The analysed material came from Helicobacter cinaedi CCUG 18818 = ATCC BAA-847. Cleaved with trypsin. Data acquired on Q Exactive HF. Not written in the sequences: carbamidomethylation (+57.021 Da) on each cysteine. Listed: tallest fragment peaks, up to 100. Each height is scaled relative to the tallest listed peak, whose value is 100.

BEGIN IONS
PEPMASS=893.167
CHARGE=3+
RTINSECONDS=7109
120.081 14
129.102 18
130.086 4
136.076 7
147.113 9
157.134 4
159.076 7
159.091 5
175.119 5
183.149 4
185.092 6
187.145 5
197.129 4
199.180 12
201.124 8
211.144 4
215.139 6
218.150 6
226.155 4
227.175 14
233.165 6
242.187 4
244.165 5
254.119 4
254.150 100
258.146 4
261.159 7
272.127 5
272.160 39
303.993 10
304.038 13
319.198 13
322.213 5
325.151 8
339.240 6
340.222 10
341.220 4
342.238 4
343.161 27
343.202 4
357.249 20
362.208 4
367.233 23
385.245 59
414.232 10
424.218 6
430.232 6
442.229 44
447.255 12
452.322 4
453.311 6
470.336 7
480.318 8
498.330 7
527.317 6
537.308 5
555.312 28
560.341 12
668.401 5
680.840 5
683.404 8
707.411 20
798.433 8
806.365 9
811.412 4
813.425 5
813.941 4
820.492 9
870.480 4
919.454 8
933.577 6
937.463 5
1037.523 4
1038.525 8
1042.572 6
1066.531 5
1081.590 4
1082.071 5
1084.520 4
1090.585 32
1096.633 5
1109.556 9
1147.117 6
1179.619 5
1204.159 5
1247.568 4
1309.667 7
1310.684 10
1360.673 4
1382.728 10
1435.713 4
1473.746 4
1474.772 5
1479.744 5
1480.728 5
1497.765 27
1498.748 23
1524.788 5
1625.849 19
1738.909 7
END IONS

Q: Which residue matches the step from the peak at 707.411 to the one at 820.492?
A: The spacing of 113.081 matches leucine or isoleucine (L/I), whose residue mass is 113.084.

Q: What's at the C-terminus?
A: It is lysine (K).

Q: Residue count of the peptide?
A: It contains 25 residues.

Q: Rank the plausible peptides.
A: GTILIPSSAVIKN[Deamidated]GNDYLIFIQTAK, probability 95%

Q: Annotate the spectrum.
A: 120.081 Imm-F | 129.102 y1-H2O+ | 130.086 y1-NH3+ | 136.076 Imm-Y | 147.113 y1+ | 159.076 b2+ | 183.149 IP-CO internal | 185.092 PS internal | 187.145 TI-CO internal | 197.129 TI-H2O internal | 199.180 IL-CO internal | 201.124 y2-NH3+ | 211.144 IP internal | 215.139 TI internal | 218.150 y2+ | 227.175 IL internal | 233.165 IF-CO internal | 242.187 IK internal | 244.165 a3+ | 254.150 b3-H2O+ | 258.146 SAV internal | 261.159 IF internal | 272.160 b3+ | 319.198 y3+ | 343.161 PSSA internal | 357.249 a4+ | 367.233 b4-H2O+ | 385.245 b4+ | 414.232 IKN[Deamidated]G internal | 430.232 y4-NH3+ | 442.229 PSSAV internal | 447.255 y4+ | 470.336 a5+ | 480.318 b5-H2O+ | 498.330 b5+ | 537.308 YLIF internal | 555.312 PSSAVI internal | 560.341 y5+ | 707.411 y6+ | 813.425 y14++ | 820.492 y7+ | 933.577 y8+ | 1082.071 y20-NH3++ | 1090.585 y20++ | 1096.633 y9+ | 1147.117 y21++ | 1382.728 y12+ | 1479.744 y13-H2O+ | 1480.728 y13-NH3+ | 1497.765 y13+ | 1625.849 y14+

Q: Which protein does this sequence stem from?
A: Cobalt-zinc-cadmium resistance protein (czcB, A0AAI8QG27), residues 292 to 316.

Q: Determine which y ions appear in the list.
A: y1, y2, y3, y4, y5, y6, y7, y8, y9, y12, y13, y14, y20 and y21.

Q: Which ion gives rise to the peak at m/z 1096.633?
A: The signal at m/z 1096.633 is annotated y9+: the last 9 residues (YLIFIQTAK), charge 1+.